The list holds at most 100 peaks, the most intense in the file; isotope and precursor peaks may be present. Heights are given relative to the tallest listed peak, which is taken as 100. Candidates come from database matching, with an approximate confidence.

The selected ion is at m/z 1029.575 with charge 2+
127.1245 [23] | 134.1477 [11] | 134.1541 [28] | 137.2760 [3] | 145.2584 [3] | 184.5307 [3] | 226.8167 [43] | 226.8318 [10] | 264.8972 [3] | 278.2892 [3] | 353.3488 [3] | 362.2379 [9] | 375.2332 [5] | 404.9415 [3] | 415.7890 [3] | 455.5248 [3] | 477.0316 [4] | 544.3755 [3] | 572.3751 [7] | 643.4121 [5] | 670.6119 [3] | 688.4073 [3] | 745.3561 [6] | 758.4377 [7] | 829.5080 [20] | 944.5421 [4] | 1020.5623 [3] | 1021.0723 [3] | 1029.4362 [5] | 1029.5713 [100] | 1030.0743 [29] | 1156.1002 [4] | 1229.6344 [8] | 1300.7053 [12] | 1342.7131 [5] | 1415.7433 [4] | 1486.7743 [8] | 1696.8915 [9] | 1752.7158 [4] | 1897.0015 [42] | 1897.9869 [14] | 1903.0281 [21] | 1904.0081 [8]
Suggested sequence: [+304.2071]-GPIADENLDLLVESLR
Est. probability: 99%
PTMs: a TMTpro tag on the N-terminus
Molecular formula: C84[13C]7H153N21[15N]2O30
Cleavages seen: 8 of 15
Source protein: Uncharacterized protein (Bd2720, Q6MJQ0)
Position in protein: 108-123
Order not fixed by the main ion series: P2-I3, E6-L8, L11-E13, S14-R16
Interpreted peaks: {"375.2332": "y3", "829.5080": "y7", "944.5421": "y8", "1300.7053": "y11", "1415.7433": "y12", "1486.7743": "y13", "1696.8915": "y15", "362.2379": "b1", "572.3751": "b3", "643.4121": "b4", "758.4377": "b5", "1229.6344": "b9", "1342.7131": "b10", "544.3755": "a3", "1020.5623": "parent-H2O^2", "1029.5713": "parent^2", "127.1245": "tag reporter", "134.1477": "tag reporter", "134.1541": "tag reporter", "1021.0723": "parent-H2O^2 iso1", "1030.0743": "parent^2 iso1"}

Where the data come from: The sample comes from Bdellovibrio bacteriovorus HD100. Sample details: strain: HD100 and K-12 MG1655; material: cell pellet; genotype: wild type; medium: Ca/HEPES buffer. The protein sample was treated with trypsin for digestion. Recorded on Orbitrap Fusion Lumos.